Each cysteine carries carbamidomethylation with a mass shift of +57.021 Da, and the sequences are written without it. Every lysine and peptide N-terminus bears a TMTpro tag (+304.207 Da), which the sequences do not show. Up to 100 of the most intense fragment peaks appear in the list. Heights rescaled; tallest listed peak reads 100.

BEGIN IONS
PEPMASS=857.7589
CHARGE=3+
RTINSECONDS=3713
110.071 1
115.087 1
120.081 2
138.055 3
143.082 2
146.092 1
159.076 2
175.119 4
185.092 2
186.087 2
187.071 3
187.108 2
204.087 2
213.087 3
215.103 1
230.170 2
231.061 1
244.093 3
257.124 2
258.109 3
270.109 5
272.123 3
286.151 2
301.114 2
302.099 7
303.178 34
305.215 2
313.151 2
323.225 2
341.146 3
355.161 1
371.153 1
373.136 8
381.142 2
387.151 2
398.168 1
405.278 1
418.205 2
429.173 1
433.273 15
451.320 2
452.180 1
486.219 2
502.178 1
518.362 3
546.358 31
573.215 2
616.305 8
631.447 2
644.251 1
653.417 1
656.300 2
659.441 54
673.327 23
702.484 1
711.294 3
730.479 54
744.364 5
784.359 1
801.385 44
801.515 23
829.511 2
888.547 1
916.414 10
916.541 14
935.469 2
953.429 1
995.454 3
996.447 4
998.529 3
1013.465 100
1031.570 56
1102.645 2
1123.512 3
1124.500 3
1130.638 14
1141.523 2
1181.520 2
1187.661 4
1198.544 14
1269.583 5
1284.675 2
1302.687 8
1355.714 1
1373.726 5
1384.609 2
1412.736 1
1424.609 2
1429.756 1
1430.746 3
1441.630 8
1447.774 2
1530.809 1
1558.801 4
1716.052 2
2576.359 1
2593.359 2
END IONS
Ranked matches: {"QILAADDVGDAGQPDGAGPTDQR": "99%"}
Intensity explained: 93% | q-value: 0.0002 | Order not fixed by the main ion series: P19-T20
Fragment ions: internal AA-CO (115.087), internal AA (143.082), internal AD-CO (159.076), y1 (175.119), internal PD-CO (185.092), internal GQ (186.087), internal AD (187.071), internal DV-CO (187.108), internal PD (213.087), internal DV (215.103), internal DD (231.061), internal DQ (244.093), internal AGQ (257.124), internal AAD (258.109), internal PDG (270.109), internal DVG (272.123), y2-NH3 (286.151), internal GDAG (301.114), internal ADD (302.099), y2 (303.178), intact tag (305.215), internal QPD (341.146), internal AADD (373.136), internal DDVG (387.151), internal GQPD (398.168), a1 (405.278), y3 (418.205), b1 (433.273), a2 (518.362), b2 (546.358), y5 (616.305), a3 (631.447), y6-NH3 (656.300), b3 (659.441), y6 (673.327), a4 (702.484), b4 (730.479), y7 (744.364), y8-NH3 (784.359), y8 (801.385), b5 (801.515), a6 (888.547), y9 (916.414), b6 (916.541), y10-H2O (995.454), y10-NH3 (996.447), y10 (1013.465), b7 (1031.570), a8 (1102.645), y11-H2O (1123.512), y11-NH3 (1124.500), b8 (1130.638), y11 (1141.523), y12-NH3 (1181.520), b9 (1187.661), y12 (1198.544), y13 (1269.583), b10-H2O (1284.675), b10 (1302.687), b11-H2O (1355.714), b11 (1373.726), y14 (1384.609), b12-H2O (1412.736), y15-NH3 (1424.609), b12 (1430.746), y15 (1441.630), a13 (1530.809), b13 (1558.801)

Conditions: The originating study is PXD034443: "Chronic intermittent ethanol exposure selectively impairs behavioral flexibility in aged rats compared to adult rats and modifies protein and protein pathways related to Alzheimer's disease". organism=Rattus norvegicus. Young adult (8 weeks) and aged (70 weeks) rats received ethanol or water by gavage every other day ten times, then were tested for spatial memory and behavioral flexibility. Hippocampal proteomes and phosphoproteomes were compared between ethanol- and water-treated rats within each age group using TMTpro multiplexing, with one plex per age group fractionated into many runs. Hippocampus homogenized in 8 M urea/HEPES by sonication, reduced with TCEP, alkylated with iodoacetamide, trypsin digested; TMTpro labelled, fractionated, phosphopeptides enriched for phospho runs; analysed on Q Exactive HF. Recorded for this sample: material: hippocampus; time: young adult (8 weeks old at start); tmt mix: ethanol gavage and water gavage rats; fraction: 11. Enzymatic digestion was performed using trypsin. Instrument: Q Exactive HF.